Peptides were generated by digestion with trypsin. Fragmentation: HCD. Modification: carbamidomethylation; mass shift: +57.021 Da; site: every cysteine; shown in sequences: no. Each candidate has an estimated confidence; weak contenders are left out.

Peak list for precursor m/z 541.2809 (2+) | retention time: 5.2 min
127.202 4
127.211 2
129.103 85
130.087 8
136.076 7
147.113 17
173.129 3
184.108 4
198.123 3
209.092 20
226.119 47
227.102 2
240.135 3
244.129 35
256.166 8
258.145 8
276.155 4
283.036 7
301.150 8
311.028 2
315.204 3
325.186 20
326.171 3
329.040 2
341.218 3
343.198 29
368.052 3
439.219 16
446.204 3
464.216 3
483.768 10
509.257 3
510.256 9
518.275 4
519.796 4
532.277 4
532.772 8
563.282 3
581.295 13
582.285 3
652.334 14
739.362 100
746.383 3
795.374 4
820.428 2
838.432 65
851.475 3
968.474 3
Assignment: DKVSAAAYEK [99%]
Formula: C47H76N12O17
Intensity explained: 84%
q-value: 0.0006
Order taken from the database: none
Peak annotations:
127.202 4 n/a
127.211 2 n/a
129.103 85 y1-H2O
130.087 8 y1-NH3
136.076 7 imm(Y)
147.113 17 y1
173.129 3 n/a
184.108 4 n/a
198.123 3 n/a
209.092 20 n/a
226.119 47 b2-H2O
227.102 2 b2-NH3
240.135 3 n/a
244.129 35 b2
256.166 8 n/a
258.145 8 y2-H2O
276.155 4 y2
283.036 7 n/a
301.150 8 SAAA internal
311.028 2 n/a
315.204 3 a3
325.186 20 b3-H2O
326.171 3 b3-NH3
329.040 2 n/a
341.218 3 n/a
343.198 29 b3
368.052 3 n/a
439.219 16 y3
446.204 3 n/a
464.216 3 n/a
483.768 10 y9^2
509.257 3 n/a
510.256 9 y4
518.275 4 n/a
519.796 4 n/a
532.277 4 precursor-H2O^2
532.772 8 precursor-NH3^2
563.282 3 y5-H2O
581.295 13 y5
582.285 3 n/a
652.334 14 y6
739.362 100 y7
746.383 3 n/a
795.374 4 n/a
820.428 2 y8-H2O
838.432 65 y8
851.475 3 n/a
968.474 3 n/a